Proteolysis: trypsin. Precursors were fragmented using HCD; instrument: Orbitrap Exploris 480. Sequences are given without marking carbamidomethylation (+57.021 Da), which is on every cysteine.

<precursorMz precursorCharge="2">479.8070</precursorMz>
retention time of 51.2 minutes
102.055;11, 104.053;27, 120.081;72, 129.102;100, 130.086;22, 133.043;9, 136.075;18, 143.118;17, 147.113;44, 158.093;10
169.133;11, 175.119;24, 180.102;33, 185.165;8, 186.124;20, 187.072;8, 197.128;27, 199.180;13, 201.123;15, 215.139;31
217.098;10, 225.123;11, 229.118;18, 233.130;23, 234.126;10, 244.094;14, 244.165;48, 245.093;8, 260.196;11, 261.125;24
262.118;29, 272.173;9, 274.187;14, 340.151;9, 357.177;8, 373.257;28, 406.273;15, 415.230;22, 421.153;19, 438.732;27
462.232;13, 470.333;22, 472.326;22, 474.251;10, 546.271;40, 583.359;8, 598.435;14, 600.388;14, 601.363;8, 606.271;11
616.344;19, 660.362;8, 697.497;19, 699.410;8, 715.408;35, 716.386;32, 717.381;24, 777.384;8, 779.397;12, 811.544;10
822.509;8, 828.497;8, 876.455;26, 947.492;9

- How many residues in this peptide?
  8 amino acid residues.

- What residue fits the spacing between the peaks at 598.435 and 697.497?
  The spacing comes out at 99.062. That corresponds to valine (V), residue mass 99.068.

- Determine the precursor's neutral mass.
  Neutral mass = 2 × (m/z − 1.00728) = 957.599 Da.

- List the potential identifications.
  FNVKPILK
Assignment confidence: near certain, 99%

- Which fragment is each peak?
  Imm-F (120.081); y1-H2O (129.102); y1-NH3 (130.086); y1 (147.113); a2 (234.126); b2-NH3 (245.093); y2 (260.196); b2 (262.118); y7++ (406.273); y4 (470.333); y5 (598.435); y6 (697.497); b6 (699.410); y7 (811.544)
Apparently also in the isolation window: ELDQVVVR (2+, m/z 479.27): y1 (175.119); y2 (274.187); y3 (373.257); y4 (472.326); y6 (715.408); y7 (828.497)